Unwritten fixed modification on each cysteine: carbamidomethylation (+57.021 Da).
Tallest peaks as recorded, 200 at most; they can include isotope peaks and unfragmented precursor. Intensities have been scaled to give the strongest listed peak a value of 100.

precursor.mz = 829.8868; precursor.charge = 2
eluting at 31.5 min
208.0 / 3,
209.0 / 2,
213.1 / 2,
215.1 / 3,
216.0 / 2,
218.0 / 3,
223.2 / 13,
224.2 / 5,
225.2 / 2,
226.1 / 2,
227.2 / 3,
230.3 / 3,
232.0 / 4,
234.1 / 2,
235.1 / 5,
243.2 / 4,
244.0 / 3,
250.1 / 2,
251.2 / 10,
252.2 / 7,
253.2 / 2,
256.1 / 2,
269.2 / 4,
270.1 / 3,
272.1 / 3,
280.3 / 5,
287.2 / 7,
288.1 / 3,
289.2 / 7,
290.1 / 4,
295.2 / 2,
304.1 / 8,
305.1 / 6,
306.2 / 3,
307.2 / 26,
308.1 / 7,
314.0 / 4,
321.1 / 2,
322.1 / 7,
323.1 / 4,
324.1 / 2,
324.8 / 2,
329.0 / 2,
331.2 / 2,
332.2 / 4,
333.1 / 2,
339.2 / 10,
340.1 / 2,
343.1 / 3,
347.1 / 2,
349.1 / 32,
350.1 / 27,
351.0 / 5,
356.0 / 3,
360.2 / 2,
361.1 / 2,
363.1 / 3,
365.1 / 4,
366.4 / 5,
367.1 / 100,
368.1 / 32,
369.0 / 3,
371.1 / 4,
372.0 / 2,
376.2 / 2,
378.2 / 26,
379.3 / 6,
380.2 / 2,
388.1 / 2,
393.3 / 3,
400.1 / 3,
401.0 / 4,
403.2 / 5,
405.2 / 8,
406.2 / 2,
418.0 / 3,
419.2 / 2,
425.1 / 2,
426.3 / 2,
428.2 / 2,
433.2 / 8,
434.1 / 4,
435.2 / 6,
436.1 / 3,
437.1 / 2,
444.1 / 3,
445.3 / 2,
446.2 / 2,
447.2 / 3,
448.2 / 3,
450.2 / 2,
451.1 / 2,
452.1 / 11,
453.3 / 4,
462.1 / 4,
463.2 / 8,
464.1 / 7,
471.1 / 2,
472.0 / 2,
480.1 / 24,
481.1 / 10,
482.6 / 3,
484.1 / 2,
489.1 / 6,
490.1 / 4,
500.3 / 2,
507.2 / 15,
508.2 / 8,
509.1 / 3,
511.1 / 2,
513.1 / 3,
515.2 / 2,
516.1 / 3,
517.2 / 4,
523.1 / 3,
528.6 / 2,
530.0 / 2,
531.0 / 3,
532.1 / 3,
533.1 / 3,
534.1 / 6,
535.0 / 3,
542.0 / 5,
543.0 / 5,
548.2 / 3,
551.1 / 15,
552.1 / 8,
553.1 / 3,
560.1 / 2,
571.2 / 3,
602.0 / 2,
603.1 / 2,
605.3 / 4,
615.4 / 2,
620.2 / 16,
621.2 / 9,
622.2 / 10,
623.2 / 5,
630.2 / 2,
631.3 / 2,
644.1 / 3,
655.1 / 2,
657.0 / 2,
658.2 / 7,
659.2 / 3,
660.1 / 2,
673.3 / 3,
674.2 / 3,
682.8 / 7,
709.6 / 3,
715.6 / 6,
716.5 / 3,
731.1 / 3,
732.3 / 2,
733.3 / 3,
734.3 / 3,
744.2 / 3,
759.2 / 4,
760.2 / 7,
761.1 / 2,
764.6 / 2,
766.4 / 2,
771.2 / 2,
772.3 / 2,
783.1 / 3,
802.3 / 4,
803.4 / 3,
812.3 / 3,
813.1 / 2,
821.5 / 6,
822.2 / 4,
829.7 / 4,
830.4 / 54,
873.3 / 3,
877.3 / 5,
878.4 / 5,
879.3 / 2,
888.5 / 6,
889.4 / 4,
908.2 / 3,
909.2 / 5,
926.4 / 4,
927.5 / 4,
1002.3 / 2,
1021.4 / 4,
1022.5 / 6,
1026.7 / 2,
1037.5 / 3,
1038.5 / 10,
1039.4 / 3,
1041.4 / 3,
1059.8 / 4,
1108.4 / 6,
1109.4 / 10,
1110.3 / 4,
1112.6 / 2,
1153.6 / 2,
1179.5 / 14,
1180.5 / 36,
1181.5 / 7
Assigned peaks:
307.2 → y2
339.2 → a3
349.1 → b3-H2O
367.1 → b3
368.1 → b3 isotope
378.2 → y3
379.3 → y3 isotope
452.1 → a4
462.1 → b4-H2O
463.2 → b4-NH3
480.1 → b4
481.1 → b4 isotope
507.2 → y4
551.1 → b5
620.2 → y5
622.2 → b6
623.2 → b6 isotope
733.3 → y6
926.4 → b9
1021.4 → b10-H2O
1037.5 → y9
1179.5 → y11
Top hit: DNHIAACGSILEACK
Estimated probability: 99%
Lower-ranked matches: n/a
Modifications: only the fixed ones
Formula: C67H111N21O24S2
Mass error: +2.3 ppm
Intensity explained: 33%
Cleavages seen: 9 of 14
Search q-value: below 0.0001
Protein match: Probable nicotinate-nucleotide pyrophosphorylase [carboxylating] (nadC, P39666)
Residues: 164-178
Species: Bacillus subtilis
Observed mass: 1657.759 Da
Order not fixed by the main ion series: D1-H3, C7-S9, C14-K15

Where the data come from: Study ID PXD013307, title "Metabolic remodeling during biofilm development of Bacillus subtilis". Taxonomy: Bacillus subtilis subsp. subtilis NCIB 3610 = ATCC 6051 = DSM 10. Sample conditions: strain: NCIB 3610; material: pellicle biofilm cells; time: 28 h. Enzymatic digestion was performed using trypsin. Fragmentation mode: HCD. Expect fragment mass errors of up to 0.5 m/z.